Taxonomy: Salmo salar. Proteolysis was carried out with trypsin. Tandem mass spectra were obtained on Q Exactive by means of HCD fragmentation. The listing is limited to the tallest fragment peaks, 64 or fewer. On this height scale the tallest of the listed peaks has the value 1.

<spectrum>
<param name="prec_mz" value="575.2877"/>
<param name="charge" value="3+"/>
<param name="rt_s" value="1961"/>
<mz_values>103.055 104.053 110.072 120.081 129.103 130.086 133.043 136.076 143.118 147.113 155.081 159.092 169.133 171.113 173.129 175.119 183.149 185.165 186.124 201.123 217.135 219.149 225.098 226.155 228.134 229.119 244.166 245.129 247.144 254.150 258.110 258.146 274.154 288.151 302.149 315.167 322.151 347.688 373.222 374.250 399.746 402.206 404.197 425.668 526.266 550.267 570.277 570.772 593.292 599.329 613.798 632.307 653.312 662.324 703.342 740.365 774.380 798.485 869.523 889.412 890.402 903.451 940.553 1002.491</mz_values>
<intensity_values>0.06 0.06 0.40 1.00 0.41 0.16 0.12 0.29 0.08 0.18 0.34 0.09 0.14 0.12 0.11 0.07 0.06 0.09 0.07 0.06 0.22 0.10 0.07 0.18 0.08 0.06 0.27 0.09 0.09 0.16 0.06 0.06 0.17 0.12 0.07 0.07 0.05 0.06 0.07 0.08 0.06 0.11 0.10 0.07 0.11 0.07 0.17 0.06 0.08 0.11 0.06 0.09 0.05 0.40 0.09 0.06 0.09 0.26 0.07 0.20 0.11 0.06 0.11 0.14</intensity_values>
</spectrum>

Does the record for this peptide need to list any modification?
Yes. On the peptide: carbamidomethylation on C14.

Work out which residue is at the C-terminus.
K (lysine).

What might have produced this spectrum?
#1 FPGVPSHLDAAVEC[+57.0215]PK	0.99

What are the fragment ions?
120.081 = imm. F, 129.103 = y1-H2O, 662.324 = y12++, 110.072 = imm. H, 155.081 = PG internal, 244.166 = y2, 217.135 = a2, 889.412 = y8, 147.113 = y1, 226.155 = y2-H2O, 570.277 = y10++, 274.154 = a3, 254.150 = PGV internal, 130.086 = y1-NH3, 1002.491 = y9, 171.113 = AV internal, 133.043 = imm. C(cam), 526.266 = y15+++, 404.197 = y3, 774.380 = y7, 632.307 = y5, 245.129 = b2, 703.342 = y6, 143.118 = AV-CO internal, 225.098 = SH internal, 302.149 = b3, 740.365 = y14++, 201.123 = LD-CO internal, 613.798 = y11++, 229.119 = LD internal, 258.110 = DAA internal, 322.151 = PSH internal, 653.312 = y12-H2O++